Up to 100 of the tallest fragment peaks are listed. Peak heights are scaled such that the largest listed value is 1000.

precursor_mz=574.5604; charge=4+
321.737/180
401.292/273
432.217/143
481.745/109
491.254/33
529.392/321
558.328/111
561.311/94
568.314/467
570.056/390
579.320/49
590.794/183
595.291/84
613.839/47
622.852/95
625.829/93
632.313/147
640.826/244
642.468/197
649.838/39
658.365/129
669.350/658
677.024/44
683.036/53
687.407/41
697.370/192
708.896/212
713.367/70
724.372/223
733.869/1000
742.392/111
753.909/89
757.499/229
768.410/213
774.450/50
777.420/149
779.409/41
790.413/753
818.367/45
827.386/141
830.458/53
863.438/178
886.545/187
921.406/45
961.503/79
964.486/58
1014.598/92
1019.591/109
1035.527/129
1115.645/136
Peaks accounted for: 401.292: y3 +LLR; 529.392: y4 +K; 642.468: y5 +I; 321.737: y5++; 757.499: y6 +D; 886.545: y7 +E; 1014.598: y8 +Q; 1115.645: y9 +T; 558.328: y9++; 622.852: y10++ +E; 658.365: y11++ +A; 708.896: y12++ +T; 777.420: y13++ +H; 579.320: b5; 742.392: b6 +Y; 590.794: b10++; 827.386: b14++; 632.313: b16+++ +IK; 613.839: y10-H2O++; 768.410: y13-H2O++; 561.311: b5-H2O; 724.372: b6-H2O; 481.745: b8-H2O++; 818.367: b14-H2O++; 570.056: parent-H2O++++
Peptide candidates:
1) HLNLTYHTAETQEDIKLLR, probability 99%
Mods: none; Formula: C101H163N29O32; Calculated mass: 2294.2019 Da; Matched intensity: 46%; Bond coverage: 12 of 18; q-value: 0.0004; Order taken from the database: H1-T5, L17-R19

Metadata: The biological source of the sample is Arabidopsis thaliana. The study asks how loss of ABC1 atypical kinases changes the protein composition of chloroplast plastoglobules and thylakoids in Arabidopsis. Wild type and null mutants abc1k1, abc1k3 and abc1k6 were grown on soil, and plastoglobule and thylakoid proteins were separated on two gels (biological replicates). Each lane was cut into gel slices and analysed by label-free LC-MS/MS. Sample conditions: strain: Col-0; time: 2.5 weeks growth; medium: soil, 16 hour photoperiod. Proteolysis was carried out with trypsin. Instrument of acquisition: Q Exactive.